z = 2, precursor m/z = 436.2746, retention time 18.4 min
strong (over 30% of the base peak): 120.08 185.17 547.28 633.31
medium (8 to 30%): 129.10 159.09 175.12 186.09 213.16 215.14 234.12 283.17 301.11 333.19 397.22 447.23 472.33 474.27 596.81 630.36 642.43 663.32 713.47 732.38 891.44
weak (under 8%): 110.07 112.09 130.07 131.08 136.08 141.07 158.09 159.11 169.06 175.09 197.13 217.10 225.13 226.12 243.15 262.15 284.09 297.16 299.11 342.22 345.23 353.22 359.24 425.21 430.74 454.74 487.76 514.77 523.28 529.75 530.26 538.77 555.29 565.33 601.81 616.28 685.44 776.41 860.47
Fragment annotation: 175.12 is y1; 359.24 is y3; 472.33 is y4; 642.43 is y6; 713.47 is y7; 158.09 is y1-NH3; 342.22 is y3-NH3; 141.07 is b2-H2O; 131.08 is a2; 112.09 is imm(R-NH3)
Peptide: GTAGLLIAR
Assignment confidence: high
Mods: none
Chemical formula: C38H70N12O11
Calculated mass: 870.5287 Da
Order not shown by the fragments: G1-T2, G4-L5, I7-A8
Probably co-isolated: NFANKVWNASR (3+), giving 262.15 is y2; 333.19 is y3; 447.23 is y4; 633.31 is y5; 732.38 is y6; 860.47 is y7

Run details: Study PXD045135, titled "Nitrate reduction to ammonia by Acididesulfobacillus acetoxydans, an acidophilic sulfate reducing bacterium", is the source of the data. Taxon: Acididesulfobacillus acetoxydans. Sample conditions: strain: DSM 29876; material: cells; medium: anoxic basal medium with glycerol and yeast extract; time: mid-exponential phase; treatment: nitrate as electron acceptor (20 mM nitrate). Cleavage enzyme: trypsin. Setup: Orbitrap Exploris 480, HCD.